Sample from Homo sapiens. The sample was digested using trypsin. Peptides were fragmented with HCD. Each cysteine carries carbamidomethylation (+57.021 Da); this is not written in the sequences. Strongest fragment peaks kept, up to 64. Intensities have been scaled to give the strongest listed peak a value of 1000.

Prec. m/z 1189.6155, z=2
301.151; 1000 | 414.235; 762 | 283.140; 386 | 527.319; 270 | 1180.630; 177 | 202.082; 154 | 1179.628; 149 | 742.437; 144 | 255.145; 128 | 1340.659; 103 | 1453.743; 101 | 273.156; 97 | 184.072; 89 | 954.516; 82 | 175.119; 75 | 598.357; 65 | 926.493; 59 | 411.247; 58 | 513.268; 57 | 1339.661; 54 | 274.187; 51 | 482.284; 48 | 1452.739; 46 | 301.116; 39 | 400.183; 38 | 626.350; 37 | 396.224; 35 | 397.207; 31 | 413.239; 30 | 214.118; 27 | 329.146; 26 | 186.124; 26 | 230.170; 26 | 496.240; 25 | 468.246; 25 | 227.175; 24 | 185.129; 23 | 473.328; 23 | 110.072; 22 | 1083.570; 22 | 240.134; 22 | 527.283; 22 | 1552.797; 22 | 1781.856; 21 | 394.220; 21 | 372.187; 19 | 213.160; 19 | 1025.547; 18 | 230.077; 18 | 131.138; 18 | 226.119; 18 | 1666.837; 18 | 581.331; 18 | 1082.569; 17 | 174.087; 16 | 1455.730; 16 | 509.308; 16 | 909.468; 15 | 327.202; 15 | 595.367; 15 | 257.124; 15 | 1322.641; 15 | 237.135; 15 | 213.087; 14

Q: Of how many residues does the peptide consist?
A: Its length is 22 residues.

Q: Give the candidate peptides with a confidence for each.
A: [Carbamyl]-GTVLLADNVICPGAPDFLAHVR, probability 99%

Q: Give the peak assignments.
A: 175.119 y1 | 274.187 y2 | 411.247 y3 | 482.284 y4 | 595.367 y5 | 742.437 y6 | 954.516 y8 | 1025.547 y9 | 1082.569 y10 | 1179.628 y11 | 1339.661 y12 | 1452.739 y13 | 202.082 b2 | 301.151 b3 | 414.235 b4 | 527.319 b5 | 598.357 b6 | 926.493 b9 | 394.220 y3-NH3 | 1322.641 y12-NH3 | 184.072 b2-H2O | 283.140 b3-H2O | 396.224 b4-H2O | 509.308 b5-H2O | 909.468 b9-NH3 | 174.087 a2 | 273.156 a3 | 185.129 internal LA | 186.124 internal NV-CO | 213.087 internal PD | 213.160 internal VL | 214.118 internal NV | 226.119 internal PGA | 227.175 internal LL | 230.077 internal DN | 237.135 internal HV | 301.116 internal ADN | 327.202 internal NVI | 329.146 internal DNV | 400.183 internal ADNV | 413.239 internal LLAD | 110.072 immonium H | 1083.570 y10 isotope | 1180.630 y11 isotope

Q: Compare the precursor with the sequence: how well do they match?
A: The calculated m/z is 1189.6179, so the error is -2.0 ppm.

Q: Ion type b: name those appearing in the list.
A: b2, b3, b4, b5, b6 and b9.